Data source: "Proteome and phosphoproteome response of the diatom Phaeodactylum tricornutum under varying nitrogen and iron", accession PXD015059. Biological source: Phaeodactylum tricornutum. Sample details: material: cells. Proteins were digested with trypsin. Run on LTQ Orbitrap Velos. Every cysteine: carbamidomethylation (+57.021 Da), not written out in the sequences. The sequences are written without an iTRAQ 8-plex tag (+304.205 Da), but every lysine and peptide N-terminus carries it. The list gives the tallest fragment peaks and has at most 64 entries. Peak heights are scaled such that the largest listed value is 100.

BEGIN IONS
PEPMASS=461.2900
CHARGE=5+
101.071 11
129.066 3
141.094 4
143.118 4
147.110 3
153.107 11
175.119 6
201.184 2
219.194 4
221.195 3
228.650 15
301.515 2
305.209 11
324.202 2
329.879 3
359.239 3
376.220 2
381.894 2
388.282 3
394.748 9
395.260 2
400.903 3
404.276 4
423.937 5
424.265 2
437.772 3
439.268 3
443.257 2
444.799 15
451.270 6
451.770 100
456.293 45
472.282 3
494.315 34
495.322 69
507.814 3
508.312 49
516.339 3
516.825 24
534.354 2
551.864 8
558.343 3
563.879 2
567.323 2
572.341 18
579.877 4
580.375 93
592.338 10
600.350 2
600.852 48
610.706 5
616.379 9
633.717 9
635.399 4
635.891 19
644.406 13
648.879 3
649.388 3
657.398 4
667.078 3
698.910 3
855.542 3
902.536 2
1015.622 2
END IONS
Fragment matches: 101.071 is imm(Q) | 175.119 is y1 | 228.650 is y4(2+) | 305.209 is whole tag | 359.239 is y3 | 394.748 is b4(2+) | 404.276 is b1 | 439.268 is y4-NH3 | 443.257 is b5-NH3(2+) | 444.799 is y5(2+) | 451.770 is b5(2+) | 456.293 is y4 | 495.322 is y6(2+) | 508.312 is b6(2+) | 534.354 is internal-TK | 551.864 is y7(2+) | 572.341 is b7(2+) | 580.375 is y8(2+) | 592.338 is b8-NH3(2+) | 600.852 is b8(2+) | 616.379 is b11(3+) | 633.717 is y14(3+) | 635.399 is y9-H2O(2+) | 635.891 is y9-NH3(2+) | 644.406 is y9(2+) | 648.879 is b9-NH3(2+) | 657.398 is b9(2+) | 698.910 is b10-H2O(2+) | 902.536 is b5 | 1015.622 is b6
Proposed peptide: VLRDNIQGITKPAIR
Estimated probability: 0.99
PTMs: only the fixed ones; Calculated mass: 2301.4106 Da; Backbone bonds with an ion: 11 of 14; Protein match: Histone H4 (PTTT1_LOCUS53999, A0A8J9SHW5); Species: Phaeodactylum tricornutum; Order not shown by the fragments: L2-D4, A13-I14